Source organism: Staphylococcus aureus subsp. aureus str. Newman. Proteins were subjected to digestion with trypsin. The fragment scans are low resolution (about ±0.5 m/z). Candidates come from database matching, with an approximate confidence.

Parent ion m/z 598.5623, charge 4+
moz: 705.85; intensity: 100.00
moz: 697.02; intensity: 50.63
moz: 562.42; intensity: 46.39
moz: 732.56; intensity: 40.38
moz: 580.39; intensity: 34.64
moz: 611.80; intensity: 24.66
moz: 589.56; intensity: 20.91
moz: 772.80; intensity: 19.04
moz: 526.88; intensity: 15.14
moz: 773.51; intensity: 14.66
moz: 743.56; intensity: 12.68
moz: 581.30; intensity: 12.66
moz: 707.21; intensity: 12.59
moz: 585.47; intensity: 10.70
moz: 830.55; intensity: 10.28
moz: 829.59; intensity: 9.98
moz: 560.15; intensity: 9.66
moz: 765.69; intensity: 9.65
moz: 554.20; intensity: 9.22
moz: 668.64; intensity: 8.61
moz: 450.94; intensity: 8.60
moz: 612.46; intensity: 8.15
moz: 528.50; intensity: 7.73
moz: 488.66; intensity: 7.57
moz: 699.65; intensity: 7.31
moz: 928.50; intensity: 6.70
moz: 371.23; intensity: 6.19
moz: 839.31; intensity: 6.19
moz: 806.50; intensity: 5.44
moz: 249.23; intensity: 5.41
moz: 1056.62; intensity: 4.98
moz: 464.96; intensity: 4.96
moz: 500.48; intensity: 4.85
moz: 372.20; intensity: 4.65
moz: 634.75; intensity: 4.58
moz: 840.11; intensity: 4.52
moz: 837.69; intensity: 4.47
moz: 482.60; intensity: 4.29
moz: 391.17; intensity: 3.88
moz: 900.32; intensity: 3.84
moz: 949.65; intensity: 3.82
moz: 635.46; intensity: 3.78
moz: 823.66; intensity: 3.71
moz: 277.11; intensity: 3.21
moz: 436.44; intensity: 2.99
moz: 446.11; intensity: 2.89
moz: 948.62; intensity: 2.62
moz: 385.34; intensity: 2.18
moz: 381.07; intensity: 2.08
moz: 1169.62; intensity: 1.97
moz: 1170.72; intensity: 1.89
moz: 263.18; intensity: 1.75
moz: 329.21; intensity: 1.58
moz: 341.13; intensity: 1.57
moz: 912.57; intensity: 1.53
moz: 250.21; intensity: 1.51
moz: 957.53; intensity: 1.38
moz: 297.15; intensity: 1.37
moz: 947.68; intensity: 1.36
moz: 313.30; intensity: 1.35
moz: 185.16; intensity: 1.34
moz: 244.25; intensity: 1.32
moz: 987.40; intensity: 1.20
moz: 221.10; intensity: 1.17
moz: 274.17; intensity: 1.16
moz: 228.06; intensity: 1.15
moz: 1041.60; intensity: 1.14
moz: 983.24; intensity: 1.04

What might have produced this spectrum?
* YLGGHSDVVAGLVATSDDK[Label:13C(6)15N(2)]LAER[Label:13C(6)15N(4)] - confident, 99%

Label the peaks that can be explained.
y3 385.34 | y9^2 526.88 | y10^2 562.42 | y11^2 611.80 | y12^2 668.64 | y12^3 446.11 | y13^2 697.02 | y14^2 732.56 | y21^3 705.85 | y22^3 743.56 | b2 277.11 | b4 391.17 | b8 829.59 | b9 928.50 | b11 1056.62 | b12 1169.62 | b12^2 585.47 | b13^2 634.75 | a2 249.23

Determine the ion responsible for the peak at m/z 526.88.
The peak at m/z 526.88 is assigned to y9^2, which represents the last 9 residues (TSDDKLAER), charge 2+.

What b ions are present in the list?
b2, b4, b8, b9, b11, b12 and b13.

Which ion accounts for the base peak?
The peak at m/z 705.85 comes from y21^3, that is, the last 21 residues (GGHSDVVAGLVATSDDKLAER), charge 3+.

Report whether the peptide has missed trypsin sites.
No missed sites.